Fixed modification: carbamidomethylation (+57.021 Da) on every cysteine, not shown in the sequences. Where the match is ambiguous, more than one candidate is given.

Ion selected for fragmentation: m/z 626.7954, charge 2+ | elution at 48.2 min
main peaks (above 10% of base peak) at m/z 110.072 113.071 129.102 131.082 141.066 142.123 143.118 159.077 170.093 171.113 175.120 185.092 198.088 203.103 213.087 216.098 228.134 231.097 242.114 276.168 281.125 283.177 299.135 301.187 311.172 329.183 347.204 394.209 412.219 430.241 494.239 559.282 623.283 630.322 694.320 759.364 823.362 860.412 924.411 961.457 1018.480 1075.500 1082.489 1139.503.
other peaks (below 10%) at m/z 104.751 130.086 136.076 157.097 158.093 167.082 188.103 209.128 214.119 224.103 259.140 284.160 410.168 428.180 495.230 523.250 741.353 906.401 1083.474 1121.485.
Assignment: LGGTTEAEM(ox)ATR [99%]
Modifications: oxidation on M9
Formula: C49H85N15O21S
Calculated mass: 1251.5765 Da
Precursor error: -0.2 ppm
Matched intensity: 81%
Backbone bonds with an ion: 11 of 11
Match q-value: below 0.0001
From protein: Leucine--tRNA ligase (leuS, Q7WH33)
Location: 302-313
Taxon: Bordetella bronchiseptica
Annotated peaks: 131.082 GT-CO internal, 141.066 GT-H2O internal, 143.118 a2, 158.093 y1-NH3, 159.077 GT internal, 171.113 b2, 175.120 y1, 185.092 TT-H2O internal, 198.088 GGT-H2O internal, 203.103 TT internal, 213.087 TE-H2O internal, 216.098 GGT internal, 228.134 b3, 231.097 TE internal, 259.140 y2-NH3, 276.168 y2, 301.187 a4, 311.172 b4-H2O, 329.183 b4, 347.204 y3, 412.219 b5-H2O, 430.241 y4-CH4SO, 494.239 y4, 559.282 y5-CH4SO, 623.283 y5, 630.322 y6-CH4SO, 694.320 y6, 741.353 b8-H2O, 759.364 y7-CH4SO, 823.362 y7, 860.412 y8-CH4SO, 906.401 b9, 924.411 y8, 961.457 y9-CH4SO, 1018.480 y10-CH4SO, 1075.500 y11-CH4SO, 1082.489 y10, 1121.485 y11-H2O, 1139.503 y11

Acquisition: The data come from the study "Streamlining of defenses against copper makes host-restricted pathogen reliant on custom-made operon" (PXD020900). Species sampled: Bordetella bronchiseptica. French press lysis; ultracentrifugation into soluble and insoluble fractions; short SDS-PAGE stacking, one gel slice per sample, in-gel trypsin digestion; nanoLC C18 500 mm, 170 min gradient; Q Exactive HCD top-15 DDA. Digestion protease: trypsin. Data acquired on Q Exactive.